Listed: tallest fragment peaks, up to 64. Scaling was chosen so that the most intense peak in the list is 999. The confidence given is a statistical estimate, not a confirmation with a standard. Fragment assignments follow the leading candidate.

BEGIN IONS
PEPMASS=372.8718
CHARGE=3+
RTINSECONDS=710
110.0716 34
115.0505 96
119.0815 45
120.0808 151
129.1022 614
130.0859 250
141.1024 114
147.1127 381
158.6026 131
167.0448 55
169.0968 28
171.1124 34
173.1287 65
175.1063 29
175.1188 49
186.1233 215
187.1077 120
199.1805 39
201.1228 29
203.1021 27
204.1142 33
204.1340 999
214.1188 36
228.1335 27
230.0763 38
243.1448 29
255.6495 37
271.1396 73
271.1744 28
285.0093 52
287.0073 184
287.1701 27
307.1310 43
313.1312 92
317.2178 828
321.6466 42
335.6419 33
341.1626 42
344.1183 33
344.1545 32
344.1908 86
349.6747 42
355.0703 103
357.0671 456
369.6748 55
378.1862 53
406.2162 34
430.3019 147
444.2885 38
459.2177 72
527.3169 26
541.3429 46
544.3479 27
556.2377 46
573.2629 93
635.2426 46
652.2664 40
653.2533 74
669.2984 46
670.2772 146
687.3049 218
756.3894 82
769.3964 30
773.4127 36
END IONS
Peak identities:
* 147.1127 = y1
* 204.1340 = y2
* 317.2178 = y3
* 430.3019 = y4
* 544.3479 = y5
* 773.4127 = y7
* 344.1908 = b2
* 459.2177 = b3
* 573.2629 = b4
* 687.3049 = b5
* 344.1545 = b5(2+)
* 129.1022 = y1-H2O
* 130.0859 = y1-NH3
* 186.1233 = y2-H2O
* 187.1077 = y2-NH3
* 527.3169 = y5-NH3
* 756.3894 = y7-NH3
* 556.2377 = b4-NH3
* 669.2984 = b5-H2O
* 670.2772 = b5-NH3
* 335.6419 = b5-NH3(2+)
* 171.1124 = internal LG
* 228.1335 = internal NL
* 230.0763 = internal DN
* 344.1183 = internal DNN
Assignment: TK[GG]DNNLLGK (99%)
PTMs: a diglycine remnant of ubiquitin on K2 | Chemical formula: C46H81N15O17 | Monoisotopic mass: 1115.5935 Da | Mass error: +0.1 ppm | Explained intensity: 64% | Bond coverage: 7 of 8 | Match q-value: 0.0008 | Neutral mass: 1115.594 Da | Order not shown by the fragments: T1-K2

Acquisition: The sample was obtained from Arabidopsis thaliana. Sample details: material: seedling; treatment: dexamethasone (DEX); dose: 10 uM; time: 6 h; medium: Murashige and Skoog medium; extract: ubiquitin remnant (K-ε-GG) peptide immunoprecipitation. Enzyme: trypsin. Instrument: Q Exactive Plus, HCD.